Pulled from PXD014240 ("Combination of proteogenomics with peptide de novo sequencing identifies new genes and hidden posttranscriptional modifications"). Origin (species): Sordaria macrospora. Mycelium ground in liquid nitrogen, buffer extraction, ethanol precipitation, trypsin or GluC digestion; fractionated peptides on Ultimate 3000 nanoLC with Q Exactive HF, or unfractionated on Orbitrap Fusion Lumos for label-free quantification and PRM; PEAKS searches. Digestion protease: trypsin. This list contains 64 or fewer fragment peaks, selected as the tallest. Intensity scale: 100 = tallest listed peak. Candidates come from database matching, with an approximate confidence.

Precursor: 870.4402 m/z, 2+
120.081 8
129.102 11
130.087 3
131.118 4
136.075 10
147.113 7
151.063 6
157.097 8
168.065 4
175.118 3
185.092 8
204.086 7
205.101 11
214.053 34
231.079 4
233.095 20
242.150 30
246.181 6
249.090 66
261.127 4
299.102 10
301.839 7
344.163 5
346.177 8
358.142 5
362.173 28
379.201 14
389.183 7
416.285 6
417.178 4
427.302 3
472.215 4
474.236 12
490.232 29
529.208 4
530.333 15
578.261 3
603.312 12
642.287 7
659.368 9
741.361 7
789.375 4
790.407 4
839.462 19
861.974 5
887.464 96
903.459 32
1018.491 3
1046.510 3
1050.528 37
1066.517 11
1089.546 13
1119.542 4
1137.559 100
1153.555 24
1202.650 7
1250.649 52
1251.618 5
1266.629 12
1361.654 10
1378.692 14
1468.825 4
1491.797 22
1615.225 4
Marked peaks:
y1 +K 147.113
y2 +V 246.181
y4 +GI 416.285
y5 +N 530.333
y6 +E 659.368
y7 +M 790.407
y8 +P 887.464
y9 +Y 1050.528
y10 +S 1137.559
y11 +I 1250.649
y12 +Q 1378.692
y13 +L 1491.797
b2 +TM[+15.9949] 249.090
b3 +L 362.173
b4 +Q 490.232
b5 +I 603.312
y1-H2O 129.102
y1-NH3 130.087
y10-H2O 1119.542
y12-NH3 1361.654
b2-CH4SO 185.092
b2-H2O 231.079
b3-H2O 344.163
b4-H2O 472.215
internal-LQ 242.150
internal-M[+15.9949]L 261.127
internal-PME 358.142
internal-M[+15.9949]LQ 389.183
internal-PMENG 529.208
internal-PMENGI 642.287
immonium Y 136.075
Suggested sequence: TM[+15.9949]LQISYPMENGIVK
Confidence in the match: almost certain
Not ruled out: none in contention
Mods: oxidation on M2; Chemical formula: C76H126N18O24S2; Theoretical neutral mass: 1738.8634 Da; Share of listed intensity explained: 66%; Bonds covered: 12 of 14; From protein: Actin-related protein 2 (SMACR_06923, A0A8S8ZVW7); Location: 70-84; Precursor neutral mass: 1738.866 Da; Order taken from the database: T1-M2, G12-I13